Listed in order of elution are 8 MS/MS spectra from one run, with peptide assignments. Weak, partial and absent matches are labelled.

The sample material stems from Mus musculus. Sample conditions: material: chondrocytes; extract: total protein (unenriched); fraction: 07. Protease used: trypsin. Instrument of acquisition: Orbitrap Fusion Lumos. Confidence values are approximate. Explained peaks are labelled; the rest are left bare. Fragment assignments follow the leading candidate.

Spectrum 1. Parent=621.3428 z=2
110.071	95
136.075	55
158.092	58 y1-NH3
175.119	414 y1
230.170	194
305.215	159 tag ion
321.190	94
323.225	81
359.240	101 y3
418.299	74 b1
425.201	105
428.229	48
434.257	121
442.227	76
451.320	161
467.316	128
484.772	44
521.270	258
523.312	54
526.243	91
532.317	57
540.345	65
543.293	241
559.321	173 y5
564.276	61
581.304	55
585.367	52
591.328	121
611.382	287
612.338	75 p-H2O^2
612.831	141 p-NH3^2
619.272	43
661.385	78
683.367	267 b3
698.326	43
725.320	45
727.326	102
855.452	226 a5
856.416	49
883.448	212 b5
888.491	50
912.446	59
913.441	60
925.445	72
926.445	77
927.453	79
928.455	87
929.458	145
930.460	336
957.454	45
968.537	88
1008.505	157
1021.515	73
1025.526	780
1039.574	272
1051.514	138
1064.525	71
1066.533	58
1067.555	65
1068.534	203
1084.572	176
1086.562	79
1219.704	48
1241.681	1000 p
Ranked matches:
* [+304.2071]-LQDAEIAR and a sodium ion in place of a proton (+21.982 Da), position not fixed by the fragments (prob. 0.90)
Protein: Protein S100-A6 (S100a6, P14069)
Location: 48-55

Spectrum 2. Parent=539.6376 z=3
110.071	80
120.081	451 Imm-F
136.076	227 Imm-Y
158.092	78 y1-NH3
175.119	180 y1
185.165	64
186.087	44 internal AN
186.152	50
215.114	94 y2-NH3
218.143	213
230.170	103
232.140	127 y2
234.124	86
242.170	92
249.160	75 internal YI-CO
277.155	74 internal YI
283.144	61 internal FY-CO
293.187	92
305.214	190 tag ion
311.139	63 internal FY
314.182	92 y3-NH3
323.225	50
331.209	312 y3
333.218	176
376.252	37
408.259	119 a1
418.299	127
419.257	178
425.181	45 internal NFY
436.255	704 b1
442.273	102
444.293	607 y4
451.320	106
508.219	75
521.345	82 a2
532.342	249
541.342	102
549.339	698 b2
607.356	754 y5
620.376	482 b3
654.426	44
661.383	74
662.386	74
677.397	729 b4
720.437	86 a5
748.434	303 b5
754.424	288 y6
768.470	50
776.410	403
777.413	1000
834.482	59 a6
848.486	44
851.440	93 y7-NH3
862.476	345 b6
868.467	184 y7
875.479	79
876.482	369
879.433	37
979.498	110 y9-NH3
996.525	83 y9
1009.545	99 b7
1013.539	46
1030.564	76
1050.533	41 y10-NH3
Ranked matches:
* [+304.2071]-MIAGANFYIVGR as its M+1 isotope (prob. 0.99)
Modified residues: a TMTpro tag on the N-terminus

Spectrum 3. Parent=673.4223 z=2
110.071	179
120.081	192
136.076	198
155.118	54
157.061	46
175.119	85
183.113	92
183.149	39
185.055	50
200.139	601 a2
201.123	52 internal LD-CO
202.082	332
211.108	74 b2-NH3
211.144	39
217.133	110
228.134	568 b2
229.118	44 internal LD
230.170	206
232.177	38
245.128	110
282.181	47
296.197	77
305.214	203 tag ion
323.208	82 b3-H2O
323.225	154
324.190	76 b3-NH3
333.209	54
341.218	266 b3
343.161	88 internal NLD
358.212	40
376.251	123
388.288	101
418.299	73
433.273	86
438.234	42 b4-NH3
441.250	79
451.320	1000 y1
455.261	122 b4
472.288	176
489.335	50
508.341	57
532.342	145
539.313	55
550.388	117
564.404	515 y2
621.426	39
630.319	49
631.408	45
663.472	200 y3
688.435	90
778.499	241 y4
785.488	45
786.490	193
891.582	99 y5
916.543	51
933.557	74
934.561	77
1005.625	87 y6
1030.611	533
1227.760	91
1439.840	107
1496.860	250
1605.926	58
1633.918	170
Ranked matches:
* NLLNLDVIK[+304.2071] (prob. 0.99)
Modified residues: a TMTpro tag on K9
Protein: WD repeat domain 36 (Wdr36, Q3TAQ9)
Location: 712-720

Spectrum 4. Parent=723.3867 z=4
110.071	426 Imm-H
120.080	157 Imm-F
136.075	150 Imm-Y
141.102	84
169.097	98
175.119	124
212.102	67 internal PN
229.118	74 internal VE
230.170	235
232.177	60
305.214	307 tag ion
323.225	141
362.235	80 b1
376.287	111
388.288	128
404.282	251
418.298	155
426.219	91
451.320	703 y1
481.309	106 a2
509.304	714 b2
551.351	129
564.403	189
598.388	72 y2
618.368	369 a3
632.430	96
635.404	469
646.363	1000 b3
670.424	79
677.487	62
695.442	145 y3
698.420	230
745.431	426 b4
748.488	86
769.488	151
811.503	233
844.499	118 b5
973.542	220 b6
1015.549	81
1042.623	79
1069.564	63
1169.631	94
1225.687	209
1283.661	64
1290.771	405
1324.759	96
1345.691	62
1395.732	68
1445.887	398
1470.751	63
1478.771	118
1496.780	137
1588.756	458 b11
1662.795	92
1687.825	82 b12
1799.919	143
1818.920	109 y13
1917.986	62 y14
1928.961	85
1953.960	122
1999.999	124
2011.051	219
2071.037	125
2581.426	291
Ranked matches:
* [+304.2071]-GFHVVEVTYDDVPIPNSPFK[+304.2071] with a sodium ion in place of a proton (+21.982 Da) (unlocalised) (prob. 0.90)
Protein: Filamin-B (Flnb, Q80X90)
Location: 1300-1319

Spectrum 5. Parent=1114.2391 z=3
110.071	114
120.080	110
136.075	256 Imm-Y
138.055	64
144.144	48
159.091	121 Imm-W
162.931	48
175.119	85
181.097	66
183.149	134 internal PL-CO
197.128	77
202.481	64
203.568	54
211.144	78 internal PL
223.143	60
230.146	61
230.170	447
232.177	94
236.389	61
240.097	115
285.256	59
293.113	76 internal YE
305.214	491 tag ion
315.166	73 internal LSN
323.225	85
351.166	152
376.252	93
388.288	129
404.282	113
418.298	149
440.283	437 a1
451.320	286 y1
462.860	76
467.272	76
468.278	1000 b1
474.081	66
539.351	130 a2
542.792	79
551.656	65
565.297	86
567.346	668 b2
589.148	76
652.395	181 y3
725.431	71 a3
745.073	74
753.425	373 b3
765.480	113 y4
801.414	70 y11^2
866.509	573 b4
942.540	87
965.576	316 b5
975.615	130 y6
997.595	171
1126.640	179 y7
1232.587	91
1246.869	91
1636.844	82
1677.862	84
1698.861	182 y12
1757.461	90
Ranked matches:
* [+304.2071]-YVWLVYEQEQPLSC[+57.0215]DEPILSNK[+304.2071] with a sodium ion in place of a proton (+21.982 Da) (unlocalised) (prob. 0.90)
Protein: Phosphatidylethanolamine-binding protein 1 (Pebp1, P70296)
Location: 120-141

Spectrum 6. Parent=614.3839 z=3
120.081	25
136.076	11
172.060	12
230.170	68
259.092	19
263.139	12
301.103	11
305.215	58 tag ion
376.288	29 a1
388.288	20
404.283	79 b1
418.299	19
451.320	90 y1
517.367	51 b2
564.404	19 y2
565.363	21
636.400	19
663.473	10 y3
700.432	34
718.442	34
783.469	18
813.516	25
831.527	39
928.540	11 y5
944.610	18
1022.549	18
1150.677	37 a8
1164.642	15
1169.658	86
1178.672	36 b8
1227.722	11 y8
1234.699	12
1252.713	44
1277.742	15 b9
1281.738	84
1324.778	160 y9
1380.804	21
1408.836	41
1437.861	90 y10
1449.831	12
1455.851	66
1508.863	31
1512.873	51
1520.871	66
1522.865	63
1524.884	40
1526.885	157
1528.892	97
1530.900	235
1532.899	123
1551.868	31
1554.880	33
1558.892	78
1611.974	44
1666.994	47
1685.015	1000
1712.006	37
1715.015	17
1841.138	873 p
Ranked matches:
* [+304.2071]-VLPSIVNEVLK[+304.2071], carrying a sodium ion in place of a proton (+21.982 Da) at an undetermined site (prob. 0.40)

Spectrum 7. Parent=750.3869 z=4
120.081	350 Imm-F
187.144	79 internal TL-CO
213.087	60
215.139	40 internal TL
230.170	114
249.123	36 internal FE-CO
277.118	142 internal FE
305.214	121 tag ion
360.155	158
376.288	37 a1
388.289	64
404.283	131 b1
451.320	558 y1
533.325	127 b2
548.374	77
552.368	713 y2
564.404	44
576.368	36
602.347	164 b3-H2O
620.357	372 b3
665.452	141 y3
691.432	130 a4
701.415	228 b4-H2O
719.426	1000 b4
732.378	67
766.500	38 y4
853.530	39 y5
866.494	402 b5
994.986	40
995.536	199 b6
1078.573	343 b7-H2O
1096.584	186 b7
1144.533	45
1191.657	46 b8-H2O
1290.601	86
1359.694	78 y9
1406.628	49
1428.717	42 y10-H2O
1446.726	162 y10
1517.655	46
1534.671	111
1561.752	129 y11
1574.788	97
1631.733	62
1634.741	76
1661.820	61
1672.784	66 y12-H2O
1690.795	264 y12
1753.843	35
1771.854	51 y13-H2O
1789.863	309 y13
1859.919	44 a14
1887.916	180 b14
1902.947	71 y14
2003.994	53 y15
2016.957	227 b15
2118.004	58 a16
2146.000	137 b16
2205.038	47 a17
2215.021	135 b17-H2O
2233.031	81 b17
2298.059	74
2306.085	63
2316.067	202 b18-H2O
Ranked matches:
* [+304.2071]-VESVFETLVEDSPEEESTLTK[+304.2071] and a sodium ion in place of a proton (+21.982 Da), position not fixed by the fragments (prob. 0.90)
Protein: Hypoxia up-regulated protein 1 (Hyou1, Q9JKR6)
Location: 556-576

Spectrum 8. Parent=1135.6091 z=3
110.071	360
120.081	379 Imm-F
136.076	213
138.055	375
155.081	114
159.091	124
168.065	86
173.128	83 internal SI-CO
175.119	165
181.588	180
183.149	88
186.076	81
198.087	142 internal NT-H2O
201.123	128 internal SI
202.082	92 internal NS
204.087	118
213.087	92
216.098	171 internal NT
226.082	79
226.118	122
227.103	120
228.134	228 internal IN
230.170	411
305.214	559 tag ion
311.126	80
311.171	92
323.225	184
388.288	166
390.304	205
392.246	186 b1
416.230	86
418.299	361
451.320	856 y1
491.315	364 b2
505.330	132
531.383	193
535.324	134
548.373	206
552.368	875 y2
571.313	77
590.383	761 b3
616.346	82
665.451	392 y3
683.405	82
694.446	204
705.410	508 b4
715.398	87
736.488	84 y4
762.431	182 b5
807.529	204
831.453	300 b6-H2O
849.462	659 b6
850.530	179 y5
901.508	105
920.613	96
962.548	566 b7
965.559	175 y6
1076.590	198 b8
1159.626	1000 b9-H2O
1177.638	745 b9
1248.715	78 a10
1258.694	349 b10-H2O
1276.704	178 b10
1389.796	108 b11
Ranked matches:
* [+304.2071]-SVVN[+0.9840]GSINTVLGMVQFMNSGVDNAITK[+304.2071] (prob. 0.99)
Modified residues: a TMTpro tag on the N-terminus, deamidation on N4 and a TMTpro tag on K27
Protein: Perilipin-2 (Plin2, P43883)
Location: 154-180